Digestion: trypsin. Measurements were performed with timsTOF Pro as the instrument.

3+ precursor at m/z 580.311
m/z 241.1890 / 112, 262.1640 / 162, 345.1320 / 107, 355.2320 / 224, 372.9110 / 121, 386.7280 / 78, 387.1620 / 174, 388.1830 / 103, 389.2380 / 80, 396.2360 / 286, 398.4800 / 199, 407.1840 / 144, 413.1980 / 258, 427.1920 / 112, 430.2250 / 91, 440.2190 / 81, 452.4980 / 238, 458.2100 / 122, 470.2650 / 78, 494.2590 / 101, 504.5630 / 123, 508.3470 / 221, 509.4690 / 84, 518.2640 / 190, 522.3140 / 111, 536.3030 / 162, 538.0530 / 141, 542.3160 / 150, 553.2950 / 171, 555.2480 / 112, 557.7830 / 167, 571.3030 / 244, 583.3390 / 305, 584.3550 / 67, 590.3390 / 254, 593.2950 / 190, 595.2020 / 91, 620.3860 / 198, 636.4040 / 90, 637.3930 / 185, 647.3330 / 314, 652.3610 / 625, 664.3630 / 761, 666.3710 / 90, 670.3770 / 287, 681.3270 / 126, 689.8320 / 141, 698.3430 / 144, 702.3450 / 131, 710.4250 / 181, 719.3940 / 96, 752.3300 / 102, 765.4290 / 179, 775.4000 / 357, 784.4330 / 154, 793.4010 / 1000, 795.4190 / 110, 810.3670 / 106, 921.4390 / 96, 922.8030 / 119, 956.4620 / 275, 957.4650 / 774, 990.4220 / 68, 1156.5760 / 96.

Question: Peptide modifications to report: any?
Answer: Modifications to report: none.

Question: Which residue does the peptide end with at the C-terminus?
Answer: Lysine, written K.

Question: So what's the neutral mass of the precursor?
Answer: Using (m/z − 1.00728) × 3, the mass is 1737.911 Da.

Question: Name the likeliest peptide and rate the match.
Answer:
- LLVQESIYEQFIEK: firm, 99%

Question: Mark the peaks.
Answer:
| m/z | ion |
|---|---|
| 389.2380 | y3 |
| 536.3030 | y4 |
| 583.3390 | b5 |
| 647.3330 | y5-17 |
| 652.3610 | b6-18 |
| 664.3630 | y5 |
| 670.3770 | b6 |
| 698.3430 | y11-18^2 |
| 793.4010 | y6 |
| 956.4620 | y7 |
| 1156.5760 | y9 |